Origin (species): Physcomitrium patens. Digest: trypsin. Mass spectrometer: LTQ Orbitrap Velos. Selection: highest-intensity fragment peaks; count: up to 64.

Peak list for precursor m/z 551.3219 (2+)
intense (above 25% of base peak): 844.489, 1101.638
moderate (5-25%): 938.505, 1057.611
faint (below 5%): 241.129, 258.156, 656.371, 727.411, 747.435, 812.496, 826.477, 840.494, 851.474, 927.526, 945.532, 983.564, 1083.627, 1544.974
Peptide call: TRPSTLALSR (prob. 99%)
Modifications: none | Bond coverage: 6 of 9 | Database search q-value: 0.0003 | Source protein: transketolase (LOC112282252, A0A2K1KHY8) | Residues: 597-606 | Residues the ladder does not order: T1-R2, S4-L6
Ion assignments: 747.435 y7+; 844.489 y8+; 258.156 b2+; 656.371 b6+; 727.411 b7+; 840.494 b8+; 927.526 b9+; 826.477 y8-H2O+; 983.564 y9-NH3+; 241.129 b2-NH3+; 812.496 a8+; 1101.638 p+